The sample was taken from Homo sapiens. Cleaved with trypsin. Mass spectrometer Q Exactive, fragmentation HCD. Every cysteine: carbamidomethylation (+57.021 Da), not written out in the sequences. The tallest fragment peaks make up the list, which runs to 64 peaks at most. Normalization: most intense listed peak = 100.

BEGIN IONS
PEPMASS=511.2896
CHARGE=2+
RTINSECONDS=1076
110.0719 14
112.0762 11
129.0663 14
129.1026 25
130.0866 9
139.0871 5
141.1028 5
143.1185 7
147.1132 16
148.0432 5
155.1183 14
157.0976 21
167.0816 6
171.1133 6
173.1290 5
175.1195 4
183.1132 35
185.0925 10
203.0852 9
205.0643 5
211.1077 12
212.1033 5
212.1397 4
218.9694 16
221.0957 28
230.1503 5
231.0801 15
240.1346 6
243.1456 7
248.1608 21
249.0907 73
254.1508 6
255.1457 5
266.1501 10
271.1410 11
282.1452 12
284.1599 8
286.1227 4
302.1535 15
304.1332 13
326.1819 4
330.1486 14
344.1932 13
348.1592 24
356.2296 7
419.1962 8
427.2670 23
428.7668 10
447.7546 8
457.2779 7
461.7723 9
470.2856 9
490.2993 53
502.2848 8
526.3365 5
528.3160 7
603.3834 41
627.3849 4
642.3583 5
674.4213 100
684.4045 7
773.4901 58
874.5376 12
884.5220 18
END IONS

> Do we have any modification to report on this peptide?
Yes - oxidation on M1 and a diglycine remnant of ubiquitin on K6.

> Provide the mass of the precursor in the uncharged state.
1020.565 Da, which is the difference m/z − 1.00728 multiplied by 2.

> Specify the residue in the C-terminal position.
Lysine (K).

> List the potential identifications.
M[Oxidation]TVALK[GG]TK (0.99)

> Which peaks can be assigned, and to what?
y1-H2O 129.1026, y1-NH3 130.0866, internal VA-CO 143.1185, y1 147.1132, internal VA 171.1133, b2-CH4SO 185.0925, a2 221.0957, y2-H2O 230.1503, b2-H2O 231.0801, y2 248.1608, b2 249.0907, b3-CH4SO 284.1599, internal K[GG]T-H2O 326.1819, b3-H2O 330.1486, internal K[GG]T 344.1932, b3 348.1592, internal LK[GG] 356.2296, b4 419.1962, internal ALK[GG] 427.2670, y7-H2O++ 428.7668, internal LK[GG]T 457.2779, y3 490.2993, p-H2O++ 502.2848, internal VALK[GG] 526.3365, internal ALK[GG]T 528.3160, y4 603.3834, y5 674.4213, y6 773.4901, y7 874.5376

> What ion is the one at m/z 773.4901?
Peak m/z 773.4901 -> y6: the last 6 residues (VALKTK), charge 1+.

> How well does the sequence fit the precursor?
+0.9 ppm, based on a calculated m/z of 511.2892.